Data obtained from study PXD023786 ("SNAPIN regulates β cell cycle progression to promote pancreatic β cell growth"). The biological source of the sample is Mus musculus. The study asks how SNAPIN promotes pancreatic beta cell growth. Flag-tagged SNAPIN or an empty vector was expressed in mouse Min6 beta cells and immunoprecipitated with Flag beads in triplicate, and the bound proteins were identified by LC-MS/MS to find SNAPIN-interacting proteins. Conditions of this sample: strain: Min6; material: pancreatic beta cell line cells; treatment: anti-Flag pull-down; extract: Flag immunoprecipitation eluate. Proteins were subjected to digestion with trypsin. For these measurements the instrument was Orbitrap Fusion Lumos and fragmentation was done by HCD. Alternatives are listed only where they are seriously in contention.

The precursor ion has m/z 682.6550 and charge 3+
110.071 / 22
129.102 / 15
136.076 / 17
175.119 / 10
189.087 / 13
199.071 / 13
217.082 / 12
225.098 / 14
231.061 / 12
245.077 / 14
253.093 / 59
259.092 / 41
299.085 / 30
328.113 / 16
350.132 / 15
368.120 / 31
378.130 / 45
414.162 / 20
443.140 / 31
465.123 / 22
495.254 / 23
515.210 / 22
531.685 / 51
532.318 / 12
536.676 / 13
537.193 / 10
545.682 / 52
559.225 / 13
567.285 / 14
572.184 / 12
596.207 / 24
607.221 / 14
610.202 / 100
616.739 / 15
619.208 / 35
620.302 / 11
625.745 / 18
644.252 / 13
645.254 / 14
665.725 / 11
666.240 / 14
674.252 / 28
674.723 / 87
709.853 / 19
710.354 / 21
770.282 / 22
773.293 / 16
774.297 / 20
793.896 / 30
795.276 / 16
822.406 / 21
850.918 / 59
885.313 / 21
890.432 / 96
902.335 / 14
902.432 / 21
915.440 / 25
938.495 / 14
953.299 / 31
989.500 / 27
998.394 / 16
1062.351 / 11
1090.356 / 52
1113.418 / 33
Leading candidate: DTEGGPAGLDSRNEDAGTKR (prob. 0.90)
Elemental formula: C80H132N28O35; Theoretical neutral mass: 2044.9410 Da; Precursor error: +1.1 ppm; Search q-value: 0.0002; Protein's organism: Mus musculus; Residues the ladder does not order: D1-T2, P6-A7, G8-D10, S11-R12, N13-D15, A16-K19
Ion assignments: y1 (175.12) | a2 (189.09) | b2-H2O (199.07) | b2 (217.08) | b3-H2O (328.11) | y5 (532.32) | y10^2 (567.29) | y13^2 (709.85) | y13^2 iso1 (710.35) | y15^2 (793.90) | y16^2 (822.41) | y17^2 (850.92) | y8 (890.43) | y18^2 (915.44)